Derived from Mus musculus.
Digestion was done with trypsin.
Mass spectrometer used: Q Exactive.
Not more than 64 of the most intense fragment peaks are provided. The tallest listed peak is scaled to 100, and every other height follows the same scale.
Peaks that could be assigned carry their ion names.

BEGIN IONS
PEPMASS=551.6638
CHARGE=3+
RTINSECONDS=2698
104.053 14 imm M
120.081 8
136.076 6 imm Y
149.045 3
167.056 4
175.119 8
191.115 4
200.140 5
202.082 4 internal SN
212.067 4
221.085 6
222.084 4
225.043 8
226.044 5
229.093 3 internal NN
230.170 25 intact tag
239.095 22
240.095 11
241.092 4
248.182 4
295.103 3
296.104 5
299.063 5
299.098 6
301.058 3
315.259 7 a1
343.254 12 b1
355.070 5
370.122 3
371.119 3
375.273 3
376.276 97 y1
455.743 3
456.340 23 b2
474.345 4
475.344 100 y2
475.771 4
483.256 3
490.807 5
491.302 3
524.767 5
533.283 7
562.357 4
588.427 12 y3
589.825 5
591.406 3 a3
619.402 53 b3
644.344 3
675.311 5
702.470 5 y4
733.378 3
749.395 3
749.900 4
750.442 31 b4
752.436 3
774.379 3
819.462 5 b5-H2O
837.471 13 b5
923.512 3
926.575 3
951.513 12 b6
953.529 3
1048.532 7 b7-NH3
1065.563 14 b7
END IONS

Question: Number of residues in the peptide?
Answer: Residue count: 10.

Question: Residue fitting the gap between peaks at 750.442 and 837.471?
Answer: A residue mass of 87.032, that of serine (S), matches the observed gap of 87.029.

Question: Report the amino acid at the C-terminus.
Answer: Lysine [K].

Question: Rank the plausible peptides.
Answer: [TMT6plex]-ILYMSNNLVK[TMT6plex]
Est. probability: 0.99
Alternatives: none